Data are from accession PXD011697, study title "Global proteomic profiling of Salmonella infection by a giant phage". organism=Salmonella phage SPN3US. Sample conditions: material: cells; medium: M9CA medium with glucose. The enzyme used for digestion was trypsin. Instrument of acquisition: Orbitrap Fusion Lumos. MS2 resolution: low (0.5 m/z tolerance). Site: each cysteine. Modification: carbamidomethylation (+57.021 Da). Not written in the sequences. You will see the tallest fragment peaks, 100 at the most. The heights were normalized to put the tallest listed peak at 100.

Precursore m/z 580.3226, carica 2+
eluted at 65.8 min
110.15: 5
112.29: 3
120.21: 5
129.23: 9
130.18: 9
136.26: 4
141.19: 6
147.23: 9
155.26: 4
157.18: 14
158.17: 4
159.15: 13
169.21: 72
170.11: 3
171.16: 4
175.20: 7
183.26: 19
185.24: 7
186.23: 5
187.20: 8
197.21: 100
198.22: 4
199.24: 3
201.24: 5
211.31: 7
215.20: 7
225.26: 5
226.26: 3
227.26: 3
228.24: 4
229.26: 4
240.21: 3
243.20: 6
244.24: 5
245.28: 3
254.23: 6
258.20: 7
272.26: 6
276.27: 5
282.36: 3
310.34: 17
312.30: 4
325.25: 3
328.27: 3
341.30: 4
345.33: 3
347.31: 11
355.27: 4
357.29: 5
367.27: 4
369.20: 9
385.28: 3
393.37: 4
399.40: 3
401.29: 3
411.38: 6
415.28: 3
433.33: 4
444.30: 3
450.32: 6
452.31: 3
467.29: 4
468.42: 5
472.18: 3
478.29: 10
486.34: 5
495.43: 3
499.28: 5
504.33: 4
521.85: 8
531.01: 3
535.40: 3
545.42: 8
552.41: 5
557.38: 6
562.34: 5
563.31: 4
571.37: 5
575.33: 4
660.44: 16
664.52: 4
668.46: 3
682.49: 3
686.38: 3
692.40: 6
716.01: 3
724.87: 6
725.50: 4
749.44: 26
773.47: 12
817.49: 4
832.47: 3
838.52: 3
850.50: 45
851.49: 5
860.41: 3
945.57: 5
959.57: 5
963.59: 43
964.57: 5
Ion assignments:
147.23 y1 +K
276.27 y2 +E
347.31 y3 +A
478.29 y4 +M
692.40 y6 +LT
749.44 y7 +G
850.50 y8 +T
963.59 y9 +L
197.21 b2 +[Delta:H(2)C(2)]-VA
310.34 b3 +L
411.38 b4 +T
468.42 b5 +G
682.49 b7 +LT
129.23 y1-H2O
130.18 y1-NH3
258.20 y2-H2O
562.34 y5-NH3
832.47 y8-H2O
945.57 y9-H2O
393.37 b4-H2O
450.32 b5-H2O
664.52 b7-H2O
169.21 a2
282.36 a3
851.49 y8 isotope
964.57 y9 isotope
Rank 1: [Delta:H(2)C(2)]-VALTGLTMAEK, medium